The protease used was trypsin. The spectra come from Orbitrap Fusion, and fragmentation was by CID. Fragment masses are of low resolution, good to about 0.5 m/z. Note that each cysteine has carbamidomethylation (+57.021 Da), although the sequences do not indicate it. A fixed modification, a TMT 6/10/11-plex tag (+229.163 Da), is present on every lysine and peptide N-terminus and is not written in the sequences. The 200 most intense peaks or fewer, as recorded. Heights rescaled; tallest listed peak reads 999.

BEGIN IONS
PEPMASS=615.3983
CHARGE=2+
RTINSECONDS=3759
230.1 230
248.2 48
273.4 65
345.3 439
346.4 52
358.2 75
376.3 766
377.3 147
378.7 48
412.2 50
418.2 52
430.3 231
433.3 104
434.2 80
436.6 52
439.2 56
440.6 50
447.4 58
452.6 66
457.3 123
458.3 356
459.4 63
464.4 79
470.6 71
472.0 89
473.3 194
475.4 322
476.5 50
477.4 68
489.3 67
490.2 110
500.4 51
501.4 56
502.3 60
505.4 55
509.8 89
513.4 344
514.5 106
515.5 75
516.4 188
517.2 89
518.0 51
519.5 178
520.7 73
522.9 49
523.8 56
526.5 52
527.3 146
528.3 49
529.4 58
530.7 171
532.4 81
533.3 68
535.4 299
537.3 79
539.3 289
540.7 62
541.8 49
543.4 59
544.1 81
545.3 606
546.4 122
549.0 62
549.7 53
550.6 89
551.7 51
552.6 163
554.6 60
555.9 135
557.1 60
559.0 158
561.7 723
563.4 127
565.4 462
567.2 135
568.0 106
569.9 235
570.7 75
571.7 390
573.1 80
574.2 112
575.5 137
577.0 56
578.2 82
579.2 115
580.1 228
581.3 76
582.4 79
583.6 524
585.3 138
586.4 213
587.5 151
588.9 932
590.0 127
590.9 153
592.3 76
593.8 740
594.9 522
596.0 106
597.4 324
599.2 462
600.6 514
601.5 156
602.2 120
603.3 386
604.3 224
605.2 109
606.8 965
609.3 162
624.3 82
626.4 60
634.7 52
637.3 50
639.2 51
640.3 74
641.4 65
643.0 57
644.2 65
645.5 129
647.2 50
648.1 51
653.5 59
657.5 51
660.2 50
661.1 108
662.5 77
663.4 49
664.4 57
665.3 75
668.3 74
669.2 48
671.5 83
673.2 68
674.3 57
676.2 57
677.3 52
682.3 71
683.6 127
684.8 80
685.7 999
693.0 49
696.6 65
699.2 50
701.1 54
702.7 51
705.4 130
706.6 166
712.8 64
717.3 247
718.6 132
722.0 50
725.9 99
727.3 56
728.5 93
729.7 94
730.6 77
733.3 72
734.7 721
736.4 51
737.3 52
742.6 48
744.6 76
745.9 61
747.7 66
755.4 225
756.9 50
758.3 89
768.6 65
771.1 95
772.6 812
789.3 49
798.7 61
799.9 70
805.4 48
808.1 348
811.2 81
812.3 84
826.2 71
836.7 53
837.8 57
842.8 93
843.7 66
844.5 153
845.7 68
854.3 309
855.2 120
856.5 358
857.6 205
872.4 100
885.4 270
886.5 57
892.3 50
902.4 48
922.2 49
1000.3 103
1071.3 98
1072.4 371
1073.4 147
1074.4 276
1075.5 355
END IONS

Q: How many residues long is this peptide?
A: 7 residues long.

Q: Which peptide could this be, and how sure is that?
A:
1. DISPIVK 95%

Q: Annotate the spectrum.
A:
345.3 b1
376.3 y1
377.3 y1 isotope
430.3 a2
458.3 b2
459.4 b2 isotope
475.4 y2
476.5 y2 isotope
527.3 b3-H2O
528.3 b3-H2O isotope
545.3 b3
546.4 b3 isotope
606.8 precursor-H2O 2+
685.7 y4
755.4 b5
772.6 y5

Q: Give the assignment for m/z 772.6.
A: m/z 772.6 = y5; the last 5 residues (SPIVK), charge 1+.

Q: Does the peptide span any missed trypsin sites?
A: None.